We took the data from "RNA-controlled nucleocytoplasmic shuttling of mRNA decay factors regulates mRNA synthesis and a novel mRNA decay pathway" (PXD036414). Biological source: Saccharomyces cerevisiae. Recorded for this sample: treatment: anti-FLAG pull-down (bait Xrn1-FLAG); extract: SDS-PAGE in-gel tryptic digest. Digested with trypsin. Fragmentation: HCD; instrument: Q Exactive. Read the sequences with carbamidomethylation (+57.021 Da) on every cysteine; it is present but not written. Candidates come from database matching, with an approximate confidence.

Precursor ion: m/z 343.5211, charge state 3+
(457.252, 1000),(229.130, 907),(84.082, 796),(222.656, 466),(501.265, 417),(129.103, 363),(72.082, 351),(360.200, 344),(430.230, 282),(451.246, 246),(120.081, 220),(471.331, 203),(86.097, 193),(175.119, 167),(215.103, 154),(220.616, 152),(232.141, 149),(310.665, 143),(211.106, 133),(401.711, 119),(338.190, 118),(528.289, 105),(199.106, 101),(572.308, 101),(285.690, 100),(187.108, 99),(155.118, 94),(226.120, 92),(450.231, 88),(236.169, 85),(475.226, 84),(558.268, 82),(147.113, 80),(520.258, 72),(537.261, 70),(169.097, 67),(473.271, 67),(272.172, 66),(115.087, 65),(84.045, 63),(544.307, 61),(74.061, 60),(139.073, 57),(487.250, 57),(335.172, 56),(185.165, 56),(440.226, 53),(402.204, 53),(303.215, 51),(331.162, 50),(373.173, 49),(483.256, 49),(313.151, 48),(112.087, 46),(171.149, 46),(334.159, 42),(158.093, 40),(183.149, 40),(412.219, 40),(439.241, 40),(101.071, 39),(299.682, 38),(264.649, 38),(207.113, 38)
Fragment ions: [(72.082, "imm. V"), (84.045, "imm. Q-NH3"), (84.082, "imm. K-NH3"), (101.071, "imm. Q"), (112.087, "imm. R-NH3"), (158.093, "y1-NH3"), (169.097, "int AP"), (175.119, "y1"), (187.108, "int DV-CO"), (199.106, "b2-NH3"), (215.103, "int DV"), (220.616, "y4-NH3++"), (226.120, "int PQ"), (229.130, "y4++"), (232.141, "y2"), (264.649, "y5++"), (313.151, "b3-H2O"), (331.162, "b3"), (360.200, "y3"), (373.173, "int SDVA"), (412.219, "b4-H2O"), (430.230, "b4"), (439.241, "y4-H2O"), (440.226, "y4-NH3"), (457.252, "y4"), (473.271, "a5"), (483.256, "b5-H2O"), (501.265, "b5"), (528.289, "y5"), (544.307, "a6"), (572.308, "b6")]
Putative IDs: {"KSDVAAPQGR": "99%"}
Modified residues: none | Molecular formula: C42H73N15O15 | Monoisotopic mass: 1027.5411 Da | Bond coverage: 7 of 9 | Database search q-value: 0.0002 | From protein: Dihydrolipoyllysine-residue acetyltransferase component of pyruvate dehydrogenase complex, mitochondrial (LAT1, P12695) | Species: Saccharomyces cerevisiae | Precursor neutral mass: 1027.541 Da | Residues whose order the peaks leave open: K1-D3